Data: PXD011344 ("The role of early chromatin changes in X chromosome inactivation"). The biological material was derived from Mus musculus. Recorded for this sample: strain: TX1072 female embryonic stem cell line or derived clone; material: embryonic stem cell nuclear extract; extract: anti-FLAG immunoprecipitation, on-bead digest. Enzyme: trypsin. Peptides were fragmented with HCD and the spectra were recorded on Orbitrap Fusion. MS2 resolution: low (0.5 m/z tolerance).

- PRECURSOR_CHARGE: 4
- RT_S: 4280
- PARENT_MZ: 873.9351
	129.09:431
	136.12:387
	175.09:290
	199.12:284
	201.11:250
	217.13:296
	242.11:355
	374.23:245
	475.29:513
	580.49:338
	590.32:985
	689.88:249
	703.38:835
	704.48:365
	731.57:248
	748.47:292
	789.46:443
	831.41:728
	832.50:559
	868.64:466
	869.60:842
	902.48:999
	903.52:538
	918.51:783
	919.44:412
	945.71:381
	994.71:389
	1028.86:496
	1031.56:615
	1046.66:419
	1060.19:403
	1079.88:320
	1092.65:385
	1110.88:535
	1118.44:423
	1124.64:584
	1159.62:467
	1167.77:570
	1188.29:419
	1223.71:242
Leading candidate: LEKDVYAVLQLEAEEKEMQQSEAQIDTAQR (99%)
PTMs: none; Theoretical neutral mass: 3491.7090 Da; Intensity explained: 68%; From protein: Probable ATP-dependent RNA helicase DDX27 (Ddx27, Q921N6); Protein positions: 572-601; Organism: Mus musculus; Measured neutral mass: 3491.711 Da; Stretches of unproven order: L1-Y6, A7-V8, L9-Q10, A13-E17, S21-E22, A28-Q29
Peaks accounted for: Y immonium at 136.12, y1+ at 175.09, y3+ at 374.23, y4+ at 475.29, b10++ at 580.49, y5+ at 590.32, y6+ at 703.38, y6+ 13C at 704.48, b6+ at 748.47, y7+ at 831.41, parent-H2O++++ at 869.60, y8+ at 902.48, y8+ 13C at 903.52, b8+ at 918.51, b8+ 13C at 919.44, b17++ at 994.71, y9+ or b9+ at 1031.56, y18++ at 1046.66, b18++ at 1060.19, y19++ at 1110.88, y10+ at 1118.44, b10+ at 1159.62, y20++ at 1167.77, b20++ at 1188.29